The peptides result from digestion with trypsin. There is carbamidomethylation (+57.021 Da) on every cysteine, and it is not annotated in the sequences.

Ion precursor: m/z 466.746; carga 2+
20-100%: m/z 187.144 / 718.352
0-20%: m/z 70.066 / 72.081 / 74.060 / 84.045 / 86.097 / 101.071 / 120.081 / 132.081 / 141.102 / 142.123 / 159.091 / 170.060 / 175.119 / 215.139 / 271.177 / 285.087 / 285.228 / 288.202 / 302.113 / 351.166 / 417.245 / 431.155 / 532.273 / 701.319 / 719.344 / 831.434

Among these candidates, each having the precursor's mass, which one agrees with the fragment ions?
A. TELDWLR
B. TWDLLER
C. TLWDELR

Option: C; peptide: TLWDELR.

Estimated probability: 99%
Assigned peaks:
  175.12 y1
  288.20 y2
  417.25 y3
  532.27 y4
  718.35 y5
  831.43 y6
  215.14 b2
  271.18 y2-NH3
  701.32 y5-NH3
  351.17 y5-NH3++
  74.06 a1
  187.14 a2
  302.11 internal WD
  431.16 internal WDE
  84.05 Imm-E-H2O
  86.10 Imm-L/I
  159.09 Imm-W